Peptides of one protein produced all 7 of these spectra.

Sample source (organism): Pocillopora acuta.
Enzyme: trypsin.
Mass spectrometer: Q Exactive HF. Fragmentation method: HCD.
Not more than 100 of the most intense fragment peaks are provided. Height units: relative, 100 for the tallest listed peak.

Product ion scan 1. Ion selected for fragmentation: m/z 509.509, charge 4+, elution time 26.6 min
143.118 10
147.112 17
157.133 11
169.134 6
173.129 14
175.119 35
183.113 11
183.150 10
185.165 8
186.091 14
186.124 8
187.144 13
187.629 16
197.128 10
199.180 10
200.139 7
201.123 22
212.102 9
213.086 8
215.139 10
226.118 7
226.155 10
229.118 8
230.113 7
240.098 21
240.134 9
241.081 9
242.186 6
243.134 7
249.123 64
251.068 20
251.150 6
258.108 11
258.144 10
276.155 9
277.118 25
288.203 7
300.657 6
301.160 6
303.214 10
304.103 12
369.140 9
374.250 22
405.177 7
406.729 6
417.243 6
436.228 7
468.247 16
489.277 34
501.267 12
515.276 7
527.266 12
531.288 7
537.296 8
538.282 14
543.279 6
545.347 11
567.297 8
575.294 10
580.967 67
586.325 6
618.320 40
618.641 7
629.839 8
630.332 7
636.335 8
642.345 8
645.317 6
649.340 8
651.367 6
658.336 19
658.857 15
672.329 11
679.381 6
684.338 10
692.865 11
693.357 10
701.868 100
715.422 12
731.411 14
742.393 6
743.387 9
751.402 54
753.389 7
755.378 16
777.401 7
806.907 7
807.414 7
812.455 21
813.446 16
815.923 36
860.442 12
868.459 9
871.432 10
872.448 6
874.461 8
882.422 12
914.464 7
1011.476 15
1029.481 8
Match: FEQEVSGRLEELEDAKR
Reliability: confident, 99%
Marked peaks:
175.119  y1
187.629  y3 2+
200.139  internal AK
201.123  internal EV-CO
215.139  internal LE-CO
229.118  internal EV
230.113  internal EQ-CO
240.098  internal EQ-H2O
243.134  internal LE
249.123  a2
258.108  internal EQ
277.118  b2
300.657  y5-H2O 2+
301.160  internal SGR
303.214  y2
374.250  y3
405.177  b3
468.247  y12 3+
489.277  y4
501.267  y13 3+
543.279  y9-NH3 2+
618.320  y5
629.839  y10 2+
649.340  y11-H2O 2+
692.865  y12-H2O 2+
693.357  y12-NH3 2+
701.868  y12 2+
731.411  y6
742.393  y13-H2O 2+
751.402  y13 2+
807.414  y14-NH3 2+
815.923  y14 2+
860.442  y7
871.432  y15-NH3 2+

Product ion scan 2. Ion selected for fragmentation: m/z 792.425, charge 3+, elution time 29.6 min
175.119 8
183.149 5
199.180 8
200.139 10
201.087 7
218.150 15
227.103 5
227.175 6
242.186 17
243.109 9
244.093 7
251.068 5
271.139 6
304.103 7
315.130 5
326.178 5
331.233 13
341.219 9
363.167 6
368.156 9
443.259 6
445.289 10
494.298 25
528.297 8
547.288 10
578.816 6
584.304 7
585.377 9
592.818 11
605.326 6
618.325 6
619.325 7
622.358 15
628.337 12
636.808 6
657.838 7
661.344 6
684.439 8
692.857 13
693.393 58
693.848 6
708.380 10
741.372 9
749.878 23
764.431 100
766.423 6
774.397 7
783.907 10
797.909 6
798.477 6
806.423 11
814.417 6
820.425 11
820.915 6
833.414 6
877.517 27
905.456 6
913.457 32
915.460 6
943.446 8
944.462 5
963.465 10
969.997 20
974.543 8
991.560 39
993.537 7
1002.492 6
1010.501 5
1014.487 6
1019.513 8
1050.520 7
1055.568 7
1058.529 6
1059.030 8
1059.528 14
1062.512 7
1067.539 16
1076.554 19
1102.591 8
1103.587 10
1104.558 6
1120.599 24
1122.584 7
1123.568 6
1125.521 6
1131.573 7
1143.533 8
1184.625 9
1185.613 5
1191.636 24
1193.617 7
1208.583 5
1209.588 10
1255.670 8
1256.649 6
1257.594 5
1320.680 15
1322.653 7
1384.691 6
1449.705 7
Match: IKNTKVNQEEAENLAAQYLAK
Reliability: confident, 99%
Marked peaks:
200.139  y2-H2O
201.087  internal EA
218.150  y2
242.186  b2
243.109  internal NQ
244.093  internal EN
271.139  internal AAQ
315.130  internal AEN
331.233  y3
363.167  internal AQY
443.259  internal NTKV
494.298  y4
528.297  b9 2+
584.304  b10-NH3 2+
585.377  b5
592.818  b10 2+
605.326  y5-NH3
619.325  b11-H2O 2+
622.358  y5
628.337  b11 2+
684.439  b6
692.857  b12 2+
693.393  y6
741.372  b13-NH3 2+
749.878  b13 2+
764.431  y7
797.909  b14-NH3 2+
798.477  b7
806.423  b14 2+
833.414  b15-NH3 2+
877.517  y8
974.543  y9-NH3
991.560  y9
1058.529  y19-H2O 2+
1059.030  y19-NH3 2+
1059.528  y19-NH3 2+ isotope
1067.539  y19 2+
1102.591  y10-H2O
1103.587  y10-NH3
1120.599  y10
1122.584  y20-H2O 2+
1184.625  b10
1191.636  y11
1255.670  b11
1320.680  y12
1384.691  b12
1449.705  y13

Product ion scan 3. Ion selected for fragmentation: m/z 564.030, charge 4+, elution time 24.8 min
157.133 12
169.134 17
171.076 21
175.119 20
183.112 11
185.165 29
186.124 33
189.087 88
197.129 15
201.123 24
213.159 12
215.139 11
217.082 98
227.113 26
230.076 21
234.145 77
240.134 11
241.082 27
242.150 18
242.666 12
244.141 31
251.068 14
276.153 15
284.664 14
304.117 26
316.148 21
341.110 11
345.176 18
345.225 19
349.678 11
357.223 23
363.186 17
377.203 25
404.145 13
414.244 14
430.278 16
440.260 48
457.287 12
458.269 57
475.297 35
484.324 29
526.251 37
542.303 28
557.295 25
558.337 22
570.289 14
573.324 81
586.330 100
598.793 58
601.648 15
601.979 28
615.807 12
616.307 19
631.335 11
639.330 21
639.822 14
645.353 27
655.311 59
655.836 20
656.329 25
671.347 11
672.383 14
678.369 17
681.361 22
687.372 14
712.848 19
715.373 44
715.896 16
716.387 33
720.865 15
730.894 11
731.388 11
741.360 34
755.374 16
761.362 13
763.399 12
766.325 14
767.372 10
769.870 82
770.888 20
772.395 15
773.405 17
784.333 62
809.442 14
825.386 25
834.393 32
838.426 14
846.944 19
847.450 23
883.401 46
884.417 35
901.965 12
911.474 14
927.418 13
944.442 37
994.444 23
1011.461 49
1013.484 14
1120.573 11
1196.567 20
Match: SRLTQEGGDLGKQVEEYESK
Reliability: confident, 99%
Marked peaks:
186.124  internal GK
189.087  internal ES-CO
197.129  internal LT-H2O
215.139  internal LT
217.082  internal ES
227.113  b2-NH3
230.076  internal GGD
234.145  y2
244.141  b2
284.664  b5-H2O 2+
345.176  y3-H2O
349.678  b6-NH3 2+
357.223  b3
363.186  y3
430.278  a4
440.260  b4-H2O
458.269  b4
526.251  y4
558.337  a5
570.289  y9 2+
586.330  b5
598.793  y10 2+
712.848  y12 2+
715.373  b6
741.360  y13 2+
755.374  b7-NH3
761.362  y14-NH3 2+
766.325  y6-H2O
769.870  y14 2+
772.395  b7
784.333  y6
825.386  y15-H2O 2+
834.393  y15 2+
883.401  y7
927.418  b9-NH3
944.442  b9
994.444  y8-NH3
1011.461  y8
1196.567  y10

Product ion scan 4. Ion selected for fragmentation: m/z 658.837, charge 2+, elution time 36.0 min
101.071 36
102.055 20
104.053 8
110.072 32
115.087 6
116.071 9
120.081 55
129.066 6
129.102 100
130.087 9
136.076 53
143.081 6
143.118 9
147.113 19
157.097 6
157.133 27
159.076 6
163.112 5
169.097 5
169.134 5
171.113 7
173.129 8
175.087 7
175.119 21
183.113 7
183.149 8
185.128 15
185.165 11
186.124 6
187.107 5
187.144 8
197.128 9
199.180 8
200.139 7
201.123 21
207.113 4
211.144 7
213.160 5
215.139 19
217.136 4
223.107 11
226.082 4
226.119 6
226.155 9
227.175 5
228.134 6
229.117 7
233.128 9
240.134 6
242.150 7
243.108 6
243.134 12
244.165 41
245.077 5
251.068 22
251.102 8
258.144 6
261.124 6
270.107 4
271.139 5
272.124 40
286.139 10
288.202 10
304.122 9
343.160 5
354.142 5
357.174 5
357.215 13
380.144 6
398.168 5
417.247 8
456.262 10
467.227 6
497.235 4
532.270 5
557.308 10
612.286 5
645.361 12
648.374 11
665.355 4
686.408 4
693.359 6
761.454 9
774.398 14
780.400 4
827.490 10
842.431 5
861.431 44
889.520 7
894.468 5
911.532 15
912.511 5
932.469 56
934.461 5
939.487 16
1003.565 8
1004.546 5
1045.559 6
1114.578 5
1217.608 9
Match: VGDIASELDELR
Reliability: confident, 99%
Marked peaks:
102.055  imm. E
129.102  a2
157.097  b2
175.119  y1
272.124  b3
286.139  internal GDI
288.202  y2
357.174  internal GDIA
417.247  y3
532.270  y4
645.361  y5
774.398  y6
861.431  y7
932.469  y8
1045.559  y9
1217.608  y11

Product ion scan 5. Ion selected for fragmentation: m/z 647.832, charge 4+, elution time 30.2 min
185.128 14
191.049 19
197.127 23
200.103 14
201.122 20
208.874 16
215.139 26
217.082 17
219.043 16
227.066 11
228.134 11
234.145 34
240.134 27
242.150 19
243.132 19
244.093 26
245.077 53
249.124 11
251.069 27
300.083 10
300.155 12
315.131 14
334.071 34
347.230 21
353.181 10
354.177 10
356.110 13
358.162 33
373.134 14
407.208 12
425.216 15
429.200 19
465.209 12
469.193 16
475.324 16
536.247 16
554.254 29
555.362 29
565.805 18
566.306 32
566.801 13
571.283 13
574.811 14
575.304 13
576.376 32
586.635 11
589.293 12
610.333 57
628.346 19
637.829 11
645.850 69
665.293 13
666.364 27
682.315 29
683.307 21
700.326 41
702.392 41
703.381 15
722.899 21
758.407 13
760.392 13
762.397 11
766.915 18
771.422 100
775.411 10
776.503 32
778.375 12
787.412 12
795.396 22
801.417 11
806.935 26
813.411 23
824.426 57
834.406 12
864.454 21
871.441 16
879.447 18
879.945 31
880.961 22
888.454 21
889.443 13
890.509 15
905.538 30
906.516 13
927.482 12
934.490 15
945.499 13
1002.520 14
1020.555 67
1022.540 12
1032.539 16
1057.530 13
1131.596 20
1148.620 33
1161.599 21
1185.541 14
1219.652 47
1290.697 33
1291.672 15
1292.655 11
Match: EKNAEQLQDELAAQDESITKLSK
Reliability: confident, 99%
Marked peaks:
185.128  internal LA
197.127  internal IT-H2O
200.103  internal AQ
201.122  internal SI
215.139  internal IT
217.082  internal ES
227.066  internal DE-H2O
234.145  y2
240.134  b2-H2O
242.150  internal QL
243.132  internal EL
244.093  internal QD
245.077  internal DE
315.131  internal NAE
347.230  y3
354.177  b3-H2O
358.162  internal DEL
373.134  internal QDE
407.208  b7 2+
425.216  b4-H2O
429.200  internal DELA
475.324  y4
554.254  b5-H2O
565.805  y10-H2O 2+
566.306  y10-NH3 2+
574.811  y10 2+
576.376  y5
610.333  y11 2+
645.850  y12 2+
682.315  b6-H2O
683.307  b6-NH3
700.326  b6
702.392  y13 2+
758.407  y14-NH3 2+
766.915  y14 2+
795.396  b7-H2O
813.411  b7
824.426  y15 2+
879.447  y16-H2O 2+
879.945  y16-NH3 2+
888.454  y16 2+
905.538  y8
1020.555  y9
1131.596  y10-NH3
1148.620  y10
1185.541  b10
1219.652  y11
1290.697  y12

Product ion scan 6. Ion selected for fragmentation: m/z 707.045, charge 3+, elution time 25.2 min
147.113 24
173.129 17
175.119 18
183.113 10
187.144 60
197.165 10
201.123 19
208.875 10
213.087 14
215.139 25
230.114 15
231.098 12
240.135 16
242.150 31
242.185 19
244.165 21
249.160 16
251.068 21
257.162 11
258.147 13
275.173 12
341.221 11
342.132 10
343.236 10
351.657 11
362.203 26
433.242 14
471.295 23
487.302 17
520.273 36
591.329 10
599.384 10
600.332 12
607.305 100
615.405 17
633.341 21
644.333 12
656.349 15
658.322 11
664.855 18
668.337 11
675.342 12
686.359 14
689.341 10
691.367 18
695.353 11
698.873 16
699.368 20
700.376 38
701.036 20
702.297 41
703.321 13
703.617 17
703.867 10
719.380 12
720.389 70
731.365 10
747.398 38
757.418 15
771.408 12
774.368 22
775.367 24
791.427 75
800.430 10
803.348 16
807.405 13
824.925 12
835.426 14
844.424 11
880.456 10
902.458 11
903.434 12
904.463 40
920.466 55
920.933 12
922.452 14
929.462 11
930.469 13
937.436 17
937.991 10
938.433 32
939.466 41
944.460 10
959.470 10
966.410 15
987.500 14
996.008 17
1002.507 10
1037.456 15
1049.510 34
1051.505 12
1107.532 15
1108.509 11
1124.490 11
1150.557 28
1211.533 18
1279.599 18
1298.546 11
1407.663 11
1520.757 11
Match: KLTQKLQETEEALSSASQK
Reliability: confident, 99%
Marked peaks:
147.113  y1
173.129  internal LS-CO
183.113  internal LS-H2O
187.144  internal LT-CO
201.123  internal LS
213.087  internal ET-H2O
215.139  internal LT
230.114  internal TQ
231.098  internal ET
242.150  internal LQ
242.185  b2
257.162  y2-H2O
258.147  y2-NH3
275.173  y2
343.236  b3
362.203  y3
433.242  y4
471.295  b4
520.273  y5
591.329  b10-H2O 2+
599.384  b5
600.332  b10 2+
607.305  y6
656.349  b11-NH3 2+
664.855  b11 2+
691.367  b12-H2O 2+
700.376  b12 2+
701.036  p-H2O 3+
720.389  y7
791.427  y8
800.430  b14 2+
824.925  y15 2+
835.426  b15-NH3 2+
902.458  y9-H2O
903.434  y9-NH3
920.466  y9
930.469  y17-H2O 2+
939.466  y17 2+
987.500  y18-NH3 2+
996.008  y18 2+
1049.510  y10
1150.557  y11
1279.599  y12
1407.663  y13
1520.757  y14

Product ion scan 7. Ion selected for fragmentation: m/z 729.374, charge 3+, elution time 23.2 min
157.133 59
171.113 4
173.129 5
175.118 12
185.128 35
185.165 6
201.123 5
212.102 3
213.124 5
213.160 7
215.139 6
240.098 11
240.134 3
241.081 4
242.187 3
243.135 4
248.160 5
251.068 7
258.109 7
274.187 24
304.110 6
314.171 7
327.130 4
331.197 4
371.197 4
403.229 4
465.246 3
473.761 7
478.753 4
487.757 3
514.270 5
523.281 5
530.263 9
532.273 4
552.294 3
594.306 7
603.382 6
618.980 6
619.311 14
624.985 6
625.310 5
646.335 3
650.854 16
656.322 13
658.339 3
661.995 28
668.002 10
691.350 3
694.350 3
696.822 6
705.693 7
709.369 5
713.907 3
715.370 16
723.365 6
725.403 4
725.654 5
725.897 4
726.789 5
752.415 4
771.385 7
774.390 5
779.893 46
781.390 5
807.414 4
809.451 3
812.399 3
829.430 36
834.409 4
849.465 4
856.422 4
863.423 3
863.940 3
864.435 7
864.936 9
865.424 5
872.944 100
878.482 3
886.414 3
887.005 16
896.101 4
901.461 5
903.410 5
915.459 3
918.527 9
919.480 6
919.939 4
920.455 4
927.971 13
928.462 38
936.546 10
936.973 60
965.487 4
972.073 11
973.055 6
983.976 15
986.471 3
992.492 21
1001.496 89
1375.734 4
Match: ALEQSVEELKRQNEEEVR
Reliability: confident, 99%
Marked peaks:
157.133  a2
175.118  y1
185.128  b2
215.139  internal LE-CO
240.098  internal EQ-H2O
242.187  internal LK
243.135  internal LE
258.109  internal EQ
274.187  y2
314.171  b3
403.229  y3
530.263  y8 2+
532.273  y4
594.306  y9 2+
624.985  y15 3+
650.854  y10 2+
668.002  y16 3+
705.693  y17 3+
715.370  y11 2+
723.365  p-H2O 3+
771.385  y12-NH3 2+
779.893  y12 2+
829.430  y13 2+
863.940  y14-H2O 2+
864.435  y14-NH3 2+
864.936  y14-NH3 2+ isotope
872.944  y14 2+
886.414  b8
903.410  y7
927.971  y15-H2O 2+
928.462  y15-NH3 2+
936.973  y15 2+
992.492  y16-H2O 2+
1001.496  y16 2+

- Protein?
  Myosin motor domain-containing protein (pdam_00004233, A0A3M6UH47, Pocillopora damicornis).